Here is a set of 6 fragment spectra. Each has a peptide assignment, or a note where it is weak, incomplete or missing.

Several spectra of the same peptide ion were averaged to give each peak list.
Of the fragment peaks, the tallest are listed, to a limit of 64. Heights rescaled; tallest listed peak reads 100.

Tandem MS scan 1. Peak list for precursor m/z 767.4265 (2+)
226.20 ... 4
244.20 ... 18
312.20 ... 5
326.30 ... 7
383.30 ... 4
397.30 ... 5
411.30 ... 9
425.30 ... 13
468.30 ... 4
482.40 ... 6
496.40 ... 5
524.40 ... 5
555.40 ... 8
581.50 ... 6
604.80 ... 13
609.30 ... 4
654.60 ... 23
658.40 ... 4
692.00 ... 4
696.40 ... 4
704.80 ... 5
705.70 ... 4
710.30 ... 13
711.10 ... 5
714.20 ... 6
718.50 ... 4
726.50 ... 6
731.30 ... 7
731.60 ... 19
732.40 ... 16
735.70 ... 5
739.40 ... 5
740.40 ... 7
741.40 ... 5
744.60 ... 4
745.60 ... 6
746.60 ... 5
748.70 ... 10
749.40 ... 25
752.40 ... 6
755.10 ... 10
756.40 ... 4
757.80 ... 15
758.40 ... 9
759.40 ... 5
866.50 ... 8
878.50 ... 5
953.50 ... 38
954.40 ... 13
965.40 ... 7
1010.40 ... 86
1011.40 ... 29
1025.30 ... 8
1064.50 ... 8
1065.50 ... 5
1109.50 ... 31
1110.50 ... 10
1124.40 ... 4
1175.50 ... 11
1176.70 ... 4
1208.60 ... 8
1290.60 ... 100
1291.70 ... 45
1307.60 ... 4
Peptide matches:
  IIVVVGPC(cam)SIHDPK	0.99
Monoisotopic mass: 1532.8385 Da
Share of listed intensity explained: 64%
Taxon: Schizosaccharomyces pombe
Residues the ladder does not order: P7-C8, I10-H11, P13-K14
Fragment annotation:
226.20 ... 4 = y2-H2O
244.20 ... 18 = y2
312.20 ... 5 = unassigned
326.30 ... 7 = b3
383.30 ... 4 = unassigned
397.30 ... 5 = a4
411.30 ... 9 = unassigned
425.30 ... 13 = b4
468.30 ... 4 = unassigned
482.40 ... 6 = unassigned
496.40 ... 5 = unassigned
524.40 ... 5 = b5
555.40 ... 8 = y10^2
581.50 ... 6 = b6
604.80 ... 13 = y11^2
609.30 ... 4 = y5
654.60 ... 23 = y12^2
658.40 ... 4 = unassigned
692.00 ... 4 = unassigned
696.40 ... 4 = y6
704.80 ... 5 = unassigned
705.70 ... 4 = unassigned
710.30 ... 13 = unassigned
711.10 ... 5 = unassigned
714.20 ... 6 = unassigned
718.50 ... 4 = unassigned
726.50 ... 6 = unassigned
731.30 ... 7 = unassigned
731.60 ... 19 = unassigned
732.40 ... 16 = unassigned
735.70 ... 5 = unassigned
739.40 ... 5 = unassigned
740.40 ... 7 = unassigned
741.40 ... 5 = unassigned
744.60 ... 4 = unassigned
745.60 ... 6 = unassigned
746.60 ... 5 = unassigned
748.70 ... 10 = unassigned
749.40 ... 25 = unassigned
752.40 ... 6 = unassigned
755.10 ... 10 = unassigned
756.40 ... 4 = unassigned
757.80 ... 15 = unassigned
758.40 ... 9 = prec-H2O^2
759.40 ... 5 = unassigned
866.50 ... 8 = unassigned
878.50 ... 5 = unassigned
953.50 ... 38 = y8
954.40 ... 13 = y8 M+1
965.40 ... 7 = unassigned
1010.40 ... 86 = y9
1011.40 ... 29 = y9 M+1
1025.30 ... 8 = unassigned
1064.50 ... 8 = unassigned
1065.50 ... 5 = unassigned
1109.50 ... 31 = y10
1110.50 ... 10 = y10 M+1
1124.40 ... 4 = unassigned
1175.50 ... 11 = b11
1176.70 ... 4 = b11 M+1
1208.60 ... 8 = y11
1290.60 ... 100 = b12
1291.70 ... 45 = b12 M+1
1307.60 ... 4 = y12

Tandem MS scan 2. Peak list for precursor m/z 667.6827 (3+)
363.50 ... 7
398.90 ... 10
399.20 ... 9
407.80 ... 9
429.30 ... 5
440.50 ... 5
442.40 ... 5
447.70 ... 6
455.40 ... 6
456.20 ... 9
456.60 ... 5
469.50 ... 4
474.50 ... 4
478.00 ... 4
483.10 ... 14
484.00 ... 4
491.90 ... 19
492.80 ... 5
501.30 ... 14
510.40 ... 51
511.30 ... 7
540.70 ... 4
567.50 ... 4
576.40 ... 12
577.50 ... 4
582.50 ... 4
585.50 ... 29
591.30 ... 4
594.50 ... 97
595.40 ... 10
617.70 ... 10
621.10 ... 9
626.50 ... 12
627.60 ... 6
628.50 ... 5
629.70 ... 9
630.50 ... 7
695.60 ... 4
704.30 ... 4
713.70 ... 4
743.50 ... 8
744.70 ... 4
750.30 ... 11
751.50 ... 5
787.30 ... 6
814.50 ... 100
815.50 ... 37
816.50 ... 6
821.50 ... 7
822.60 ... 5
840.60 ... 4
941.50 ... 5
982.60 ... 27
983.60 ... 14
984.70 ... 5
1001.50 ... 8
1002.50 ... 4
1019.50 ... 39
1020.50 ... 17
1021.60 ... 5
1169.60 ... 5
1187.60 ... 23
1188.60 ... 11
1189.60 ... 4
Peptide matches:
  RVVDLC(cam)AAPGSWSQVLSR	0.50
  RVVDLC(cam)APAGSWSQVLSR	0.10
Fragment annotation (top candidate):
363.50 ... 7 = unassigned
398.90 ... 10 = unassigned
399.20 ... 9 = unassigned
407.80 ... 9 = b7^2
429.30 ... 5 = unassigned
440.50 ... 5 = unassigned
442.40 ... 5 = unassigned
447.70 ... 6 = unassigned
455.40 ... 6 = unassigned
456.20 ... 9 = y4-H2O
456.60 ... 5 = unassigned
469.50 ... 4 = unassigned
474.50 ... 4 = y4
478.00 ... 4 = unassigned
483.10 ... 14 = unassigned
484.00 ... 4 = unassigned
491.90 ... 19 = b9^2
492.80 ... 5 = unassigned
501.30 ... 14 = y9-H2O^2
510.40 ... 51 = y9^2
511.30 ... 7 = unassigned
540.70 ... 4 = unassigned
567.50 ... 4 = unassigned
576.40 ... 12 = unassigned
577.50 ... 4 = unassigned
582.50 ... 4 = unassigned
585.50 ... 29 = y11-H2O^2 or y5-NH3
591.30 ... 4 = unassigned
594.50 ... 97 = y11^2
595.40 ... 10 = unassigned
617.70 ... 10 = unassigned
621.10 ... 9 = y12-H2O^2
626.50 ... 12 = unassigned
627.60 ... 6 = unassigned
628.50 ... 5 = unassigned
629.70 ... 9 = y12^2
630.50 ... 7 = unassigned
695.60 ... 4 = unassigned
704.30 ... 4 = unassigned
713.70 ... 4 = unassigned
743.50 ... 8 = b6
744.70 ... 4 = unassigned
750.30 ... 11 = unassigned
751.50 ... 5 = unassigned
787.30 ... 6 = unassigned
814.50 ... 100 = b7
815.50 ... 37 = b7 M+1
816.50 ... 6 = unassigned
821.50 ... 7 = unassigned
822.60 ... 5 = unassigned
840.60 ... 4 = unassigned
941.50 ... 5 = unassigned
982.60 ... 27 = b9
983.60 ... 14 = b9 M+1
984.70 ... 5 = unassigned
1001.50 ... 8 = unassigned
1002.50 ... 4 = unassigned
1019.50 ... 39 = y9
1020.50 ... 17 = y9 M+1
1021.60 ... 5 = unassigned
1169.60 ... 5 = unassigned
1187.60 ... 23 = y11
1188.60 ... 11 = y11 M+1
1189.60 ... 4 = unassigned

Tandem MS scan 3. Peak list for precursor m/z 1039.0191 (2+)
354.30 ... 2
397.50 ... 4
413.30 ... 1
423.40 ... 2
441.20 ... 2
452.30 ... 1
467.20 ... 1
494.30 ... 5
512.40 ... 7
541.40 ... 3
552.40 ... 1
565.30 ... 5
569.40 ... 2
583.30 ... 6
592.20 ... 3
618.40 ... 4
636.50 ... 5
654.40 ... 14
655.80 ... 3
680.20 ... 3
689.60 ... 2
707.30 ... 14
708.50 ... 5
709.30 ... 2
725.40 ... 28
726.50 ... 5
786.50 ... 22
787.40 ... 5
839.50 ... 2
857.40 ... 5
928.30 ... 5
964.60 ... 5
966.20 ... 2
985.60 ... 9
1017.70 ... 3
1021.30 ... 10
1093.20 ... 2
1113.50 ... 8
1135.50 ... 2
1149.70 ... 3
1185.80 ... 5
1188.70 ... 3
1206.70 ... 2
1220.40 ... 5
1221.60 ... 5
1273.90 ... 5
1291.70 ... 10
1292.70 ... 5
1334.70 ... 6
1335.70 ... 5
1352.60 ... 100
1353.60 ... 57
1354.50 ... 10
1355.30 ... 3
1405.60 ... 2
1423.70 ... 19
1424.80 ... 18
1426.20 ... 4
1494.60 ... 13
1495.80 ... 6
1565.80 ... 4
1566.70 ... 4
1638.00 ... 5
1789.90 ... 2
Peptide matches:
  PSGGAAAAAAPAAAGGAAPAAEEAAK	0.90
Monoisotopic mass: 2076.0236 Da
Share of listed intensity explained: 78%
Taxon: Schizosaccharomyces pombe
Residues the ladder does not order: P1-A6, P11-A13, A14-G15, A21-K26
Fragment annotation:
354.30 ... 2 = unassigned
397.50 ... 4 = unassigned
413.30 ... 1 = unassigned
423.40 ... 2 = unassigned
441.20 ... 2 = b6
452.30 ... 1 = unassigned
467.20 ... 1 = unassigned
494.30 ... 5 = b7-H2O
512.40 ... 7 = b7
541.40 ... 3 = unassigned
552.40 ... 1 = unassigned
565.30 ... 5 = b8-H2O
569.40 ... 2 = unassigned
583.30 ... 6 = b8
592.20 ... 3 = unassigned
618.40 ... 4 = y6
636.50 ... 5 = b9-H2O
654.40 ... 14 = b9
655.80 ... 3 = unassigned
680.20 ... 3 = unassigned
689.60 ... 2 = y7
707.30 ... 14 = b10-H2O
708.50 ... 5 = unassigned
709.30 ... 2 = unassigned
725.40 ... 28 = b10
726.50 ... 5 = b10 M+1
786.50 ... 22 = y8
787.40 ... 5 = y8 M+1
839.50 ... 2 = y9-H2O
857.40 ... 5 = y9
928.30 ... 5 = y10
964.60 ... 5 = b13
966.20 ... 2 = unassigned
985.60 ... 9 = y11
1017.70 ... 3 = b14-H2O
1021.30 ... 10 = unassigned
1093.20 ... 2 = unassigned
1113.50 ... 8 = y13
1135.50 ... 2 = unassigned
1149.70 ... 3 = b16
1185.80 ... 5 = unassigned
1188.70 ... 3 = unassigned
1206.70 ... 2 = unassigned
1220.40 ... 5 = unassigned
1221.60 ... 5 = unassigned
1273.90 ... 5 = unassigned
1291.70 ... 10 = b18
1292.70 ... 5 = b18 M+1
1334.70 ... 6 = y16-H2O
1335.70 ... 5 = unassigned
1352.60 ... 100 = y16
1353.60 ... 57 = y16 M+1
1354.50 ... 10 = unassigned
1355.30 ... 3 = unassigned
1405.60 ... 2 = unassigned
1423.70 ... 19 = y17
1424.80 ... 18 = y17 M+1
1426.20 ... 4 = unassigned
1494.60 ... 13 = y18
1495.80 ... 6 = unassigned
1565.80 ... 4 = y19
1566.70 ... 4 = y19 M+1
1638.00 ... 5 = unassigned
1789.90 ... 2 = unassigned

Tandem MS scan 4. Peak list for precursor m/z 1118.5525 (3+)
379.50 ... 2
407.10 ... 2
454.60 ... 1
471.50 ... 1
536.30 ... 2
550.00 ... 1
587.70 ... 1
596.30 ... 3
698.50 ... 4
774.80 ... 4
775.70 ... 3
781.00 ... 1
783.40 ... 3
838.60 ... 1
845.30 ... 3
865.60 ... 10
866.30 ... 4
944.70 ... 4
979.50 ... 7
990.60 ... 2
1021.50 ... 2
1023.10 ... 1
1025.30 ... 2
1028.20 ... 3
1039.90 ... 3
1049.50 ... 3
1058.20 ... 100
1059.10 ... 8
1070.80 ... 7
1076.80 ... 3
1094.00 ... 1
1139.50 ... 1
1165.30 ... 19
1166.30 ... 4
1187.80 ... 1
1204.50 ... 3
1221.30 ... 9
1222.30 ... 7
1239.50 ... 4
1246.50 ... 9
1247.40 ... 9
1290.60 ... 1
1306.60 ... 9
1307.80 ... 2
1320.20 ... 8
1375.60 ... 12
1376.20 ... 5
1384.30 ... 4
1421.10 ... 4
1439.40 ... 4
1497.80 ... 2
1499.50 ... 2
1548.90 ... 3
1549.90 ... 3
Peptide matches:
  QQTTQQM(ox)YDVPENILEIDVINPQTHGIGR	0.90
Monoisotopic mass: 3352.6358 Da
Share of listed intensity explained: 68%
Taxon: Schizosaccharomyces pombe
Residues the ladder does not order: Q1-Q5, D9-V10, P11-L15, E16-I17, V19-I20, P22-R29
Fragment annotation:
379.50 ... 2 = unassigned
407.10 ... 2 = unassigned
454.60 ... 1 = unassigned
471.50 ... 1 = unassigned
536.30 ... 2 = unassigned
550.00 ... 1 = unassigned
587.70 ... 1 = unassigned
596.30 ... 3 = y11^2
698.50 ... 4 = unassigned
774.80 ... 4 = y14^2
775.70 ... 3 = unassigned
781.00 ... 1 = unassigned
783.40 ... 3 = unassigned
838.60 ... 1 = unassigned
845.30 ... 3 = b7-NH3
865.60 ... 10 = y8
866.30 ... 4 = unassigned
944.70 ... 4 = unassigned
979.50 ... 7 = y9
990.60 ... 2 = unassigned
1021.50 ... 2 = unassigned
1023.10 ... 1 = unassigned
1025.30 ... 2 = b8
1028.20 ... 3 = unassigned
1039.90 ... 3 = unassigned
1049.50 ... 3 = unassigned
1058.20 ... 100 = y19^2
1059.10 ... 8 = unassigned
1070.80 ... 7 = unassigned
1076.80 ... 3 = unassigned
1094.00 ... 1 = unassigned
1139.50 ... 1 = unassigned
1165.30 ... 19 = y21^2
1166.30 ... 4 = unassigned
1187.80 ... 1 = unassigned
1204.50 ... 3 = unassigned
1221.30 ... 9 = b10-H2O
1222.30 ... 7 = b10-H2O M+1
1239.50 ... 4 = b10
1246.50 ... 9 = y22^2
1247.40 ... 9 = unassigned
1290.60 ... 1 = unassigned
1306.60 ... 9 = y12
1307.80 ... 2 = unassigned
1320.20 ... 8 = y23^2
1375.60 ... 12 = y24-H2O^2 or y24-NH3^2
1376.20 ... 5 = unassigned
1384.30 ... 4 = y24^2
1421.10 ... 4 = unassigned
1439.40 ... 4 = unassigned
1497.80 ... 2 = unassigned
1499.50 ... 2 = unassigned
1548.90 ... 3 = y14
1549.90 ... 3 = y14 M+1

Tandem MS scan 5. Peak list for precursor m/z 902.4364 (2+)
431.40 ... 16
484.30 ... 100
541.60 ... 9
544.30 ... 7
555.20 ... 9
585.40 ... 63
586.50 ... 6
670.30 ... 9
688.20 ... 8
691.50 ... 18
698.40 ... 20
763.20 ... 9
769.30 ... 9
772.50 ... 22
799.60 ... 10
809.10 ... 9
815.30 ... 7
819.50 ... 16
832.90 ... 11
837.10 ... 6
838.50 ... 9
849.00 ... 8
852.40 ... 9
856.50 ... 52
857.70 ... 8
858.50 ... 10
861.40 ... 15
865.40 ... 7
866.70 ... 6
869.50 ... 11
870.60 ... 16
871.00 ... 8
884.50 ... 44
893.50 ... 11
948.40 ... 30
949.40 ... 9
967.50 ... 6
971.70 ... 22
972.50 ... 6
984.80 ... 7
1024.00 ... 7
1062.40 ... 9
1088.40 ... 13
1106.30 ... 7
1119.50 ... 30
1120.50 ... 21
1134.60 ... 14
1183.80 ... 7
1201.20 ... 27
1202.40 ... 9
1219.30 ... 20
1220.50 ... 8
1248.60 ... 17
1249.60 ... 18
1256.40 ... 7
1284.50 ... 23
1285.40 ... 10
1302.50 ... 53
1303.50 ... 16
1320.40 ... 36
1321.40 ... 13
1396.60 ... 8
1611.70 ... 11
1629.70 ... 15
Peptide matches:
  LFM(ox)M(ox)DYDGTLTPIVR	0.99
Monoisotopic mass: 1802.8583 Da
Share of listed intensity explained: 54%
Taxon: Schizosaccharomyces pombe
Residues the ladder does not order: L1-F2, Y6-D7, P12-V14
Fragment annotation:
431.40 ... 16 = unassigned
484.30 ... 100 = y4
541.60 ... 9 = unassigned
544.30 ... 7 = unassigned
555.20 ... 9 = b4
585.40 ... 63 = y5
586.50 ... 6 = y5 M+1
670.30 ... 9 = b5
688.20 ... 8 = unassigned
691.50 ... 18 = unassigned
698.40 ... 20 = y6
763.20 ... 9 = unassigned
769.30 ... 9 = unassigned
772.50 ... 22 = y13^2
799.60 ... 10 = y7
809.10 ... 9 = unassigned
815.30 ... 7 = b6-H2O
819.50 ... 16 = unassigned
832.90 ... 11 = unassigned
837.10 ... 6 = y14-H2O^2
838.50 ... 9 = y8-H2O
849.00 ... 8 = unassigned
852.40 ... 9 = unassigned
856.50 ... 52 = y8
857.70 ... 8 = unassigned
858.50 ... 10 = unassigned
861.40 ... 15 = unassigned
865.40 ... 7 = unassigned
866.70 ... 6 = unassigned
869.50 ... 11 = unassigned
870.60 ... 16 = unassigned
871.00 ... 8 = unassigned
884.50 ... 44 = unassigned
893.50 ... 11 = prec-H2O^2
948.40 ... 30 = b7
949.40 ... 9 = b7 M+1
967.50 ... 6 = unassigned
971.70 ... 22 = unassigned
972.50 ... 6 = unassigned
984.80 ... 7 = unassigned
1024.00 ... 7 = unassigned
1062.40 ... 9 = unassigned
1088.40 ... 13 = b9-H2O
1106.30 ... 7 = b9
1119.50 ... 30 = unassigned
1120.50 ... 21 = unassigned
1134.60 ... 14 = y10
1183.80 ... 7 = unassigned
1201.20 ... 27 = unassigned
1202.40 ... 9 = unassigned
1219.30 ... 20 = unassigned
1220.50 ... 8 = unassigned
1248.60 ... 17 = unassigned
1249.60 ... 18 = y11
1256.40 ... 7 = unassigned
1284.50 ... 23 = unassigned
1285.40 ... 10 = unassigned
1302.50 ... 53 = b11-H2O
1303.50 ... 16 = b11-H2O M+1
1320.40 ... 36 = b11
1321.40 ... 13 = b11 M+1
1396.60 ... 8 = y12
1611.70 ... 11 = b14-H2O
1629.70 ... 15 = b14

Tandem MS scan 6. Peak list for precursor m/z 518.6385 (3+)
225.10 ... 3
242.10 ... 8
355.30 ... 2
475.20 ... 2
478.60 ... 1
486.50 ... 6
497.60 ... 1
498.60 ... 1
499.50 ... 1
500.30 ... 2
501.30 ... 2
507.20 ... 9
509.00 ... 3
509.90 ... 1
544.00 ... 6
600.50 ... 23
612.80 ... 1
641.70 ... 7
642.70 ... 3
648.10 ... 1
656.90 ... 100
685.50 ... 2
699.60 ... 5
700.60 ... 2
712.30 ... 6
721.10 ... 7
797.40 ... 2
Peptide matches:
  IQLIDNLLDKVNR	0.90
Monoisotopic mass: 1552.8937 Da
Share of listed intensity explained: 75%
Taxon: Schizosaccharomyces pombe
Residues the ladder does not order: N6-R13
Fragment annotation:
225.10 ... 3 = b2-NH3
242.10 ... 8 = b2
355.30 ... 2 = b3
475.20 ... 2 = unassigned
478.60 ... 1 = unassigned
486.50 ... 6 = y8^2
497.60 ... 1 = unassigned
498.60 ... 1 = unassigned
499.50 ... 1 = unassigned
500.30 ... 2 = unassigned
501.30 ... 2 = unassigned
507.20 ... 9 = unassigned
509.00 ... 3 = unassigned
509.90 ... 1 = unassigned
544.00 ... 6 = y9^2
600.50 ... 23 = y10^2
612.80 ... 1 = unassigned
641.70 ... 7 = unassigned
642.70 ... 3 = unassigned
648.10 ... 1 = unassigned
656.90 ... 100 = y11^2
685.50 ... 2 = unassigned
699.60 ... 5 = unassigned
700.60 ... 2 = unassigned
712.30 ... 6 = unassigned
721.10 ... 7 = y12^2
797.40 ... 2 = unassigned

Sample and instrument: The sample was sourced from Schizosaccharomyces pombe. Fragmentation was done with CID. Fragment tolerance: 0.5 m/z.